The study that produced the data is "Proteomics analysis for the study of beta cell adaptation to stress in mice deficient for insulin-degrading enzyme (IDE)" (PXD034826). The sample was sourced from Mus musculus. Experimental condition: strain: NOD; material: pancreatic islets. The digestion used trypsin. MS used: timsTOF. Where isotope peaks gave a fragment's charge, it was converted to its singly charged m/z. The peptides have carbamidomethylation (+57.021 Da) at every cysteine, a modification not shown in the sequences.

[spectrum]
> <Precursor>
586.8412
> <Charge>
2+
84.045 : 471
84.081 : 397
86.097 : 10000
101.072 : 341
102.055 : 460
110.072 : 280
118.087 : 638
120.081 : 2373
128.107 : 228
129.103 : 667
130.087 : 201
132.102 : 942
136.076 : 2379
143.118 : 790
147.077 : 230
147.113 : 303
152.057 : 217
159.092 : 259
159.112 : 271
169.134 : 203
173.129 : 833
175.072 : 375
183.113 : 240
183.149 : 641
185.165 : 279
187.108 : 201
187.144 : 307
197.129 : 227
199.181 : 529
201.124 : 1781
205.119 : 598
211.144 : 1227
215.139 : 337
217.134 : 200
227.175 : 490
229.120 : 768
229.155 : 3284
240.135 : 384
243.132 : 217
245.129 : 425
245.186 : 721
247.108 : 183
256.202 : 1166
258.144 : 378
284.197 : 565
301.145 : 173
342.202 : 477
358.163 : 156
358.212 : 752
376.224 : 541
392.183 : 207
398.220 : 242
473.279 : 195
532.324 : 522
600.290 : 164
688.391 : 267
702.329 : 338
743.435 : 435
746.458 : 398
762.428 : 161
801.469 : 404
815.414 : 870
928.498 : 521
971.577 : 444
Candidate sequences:
#1 SKLEDEILLL: tentative, 55%
Precursor neutral mass: 1171.668 Da
Matched peaks: 86.097 [immonium L/I], 132.102 [y1], 815.414 [b7], 245.186 [y2], 928.498 [b8], 227.175 [y2-H2O], 84.045 [immonium E-H2O], 102.055 [immonium E], 84.081 [immonium K-NH3], 702.329 [b6], 358.163 [int. LED]